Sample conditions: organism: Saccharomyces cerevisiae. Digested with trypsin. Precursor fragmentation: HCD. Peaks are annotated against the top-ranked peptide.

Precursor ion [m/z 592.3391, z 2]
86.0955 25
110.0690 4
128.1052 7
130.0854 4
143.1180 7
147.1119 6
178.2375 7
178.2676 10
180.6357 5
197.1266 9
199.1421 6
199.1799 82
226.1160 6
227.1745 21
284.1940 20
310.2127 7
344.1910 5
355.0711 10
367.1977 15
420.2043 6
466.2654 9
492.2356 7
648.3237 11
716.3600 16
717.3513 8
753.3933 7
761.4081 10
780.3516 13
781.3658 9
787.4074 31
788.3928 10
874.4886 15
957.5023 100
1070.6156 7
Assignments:
ion	m/z
y1	147.1119
y3	367.1977
y4	466.2654
y6	716.3600
y7	787.4074
y9	957.5023
b2	227.1745
b3	284.1940
b9	874.4886
y1-NH3	130.0854
a2	199.1799
immonium L/I	86.0955
Leading candidate: LIGLASYVGYK
Conf.: 99%
PTMs: none
Molecular formula: C57H90N12O15
Calculated monoisotopic mass: 1182.6649 Da
Precursor error: -1.0 ppm
Share of listed intensity explained: 67%
Bond coverage: 8 of 10
Precursor neutral mass: 1182.664 Da
Residues the ladder does not order: S6-Y7